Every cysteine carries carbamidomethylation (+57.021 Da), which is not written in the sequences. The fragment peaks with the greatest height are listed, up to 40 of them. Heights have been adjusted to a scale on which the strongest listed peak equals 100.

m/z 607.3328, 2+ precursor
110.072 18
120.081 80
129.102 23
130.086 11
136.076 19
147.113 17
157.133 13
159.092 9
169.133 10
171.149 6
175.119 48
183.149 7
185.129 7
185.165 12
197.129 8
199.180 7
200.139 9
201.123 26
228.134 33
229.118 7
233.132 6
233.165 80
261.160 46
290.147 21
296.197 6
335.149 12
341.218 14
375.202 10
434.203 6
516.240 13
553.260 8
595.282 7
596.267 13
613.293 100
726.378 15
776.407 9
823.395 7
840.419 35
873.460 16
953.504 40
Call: FIINLPPEDR
Estimated probability: 99%
PTMs: none
Elemental formula: C56H88N14O16
Calculated mass: 1212.6503 Da
Precursor mass error: +0.6 ppm
Intensity explained: 67%
Annotation:
  175.119 y1
  290.147 y2
  516.240 y4
  613.293 y5
  726.378 y6
  840.419 y7
  953.504 y8
  261.160 b2
  595.282 y5-H2O
  596.267 y5-NH3
  823.395 y7-NH3
  233.165 a2
  200.139 int(IN-CO)
  228.134 int(IN)
  341.218 int(IIN)
  120.081 immonium F

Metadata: Species in the dataset: Spodoptera frugiperda and Trichoplusia ni. Conditions of this sample: strain: Sf21; material: cells; extract: tryptic peptides, high pH reversed-phase prefractionated; method: MaxQuant Andromeda peak list, HCD FTMS. Peptides were produced with trypsin as the protease. Note that fragments of known charge are reported as if singly charged.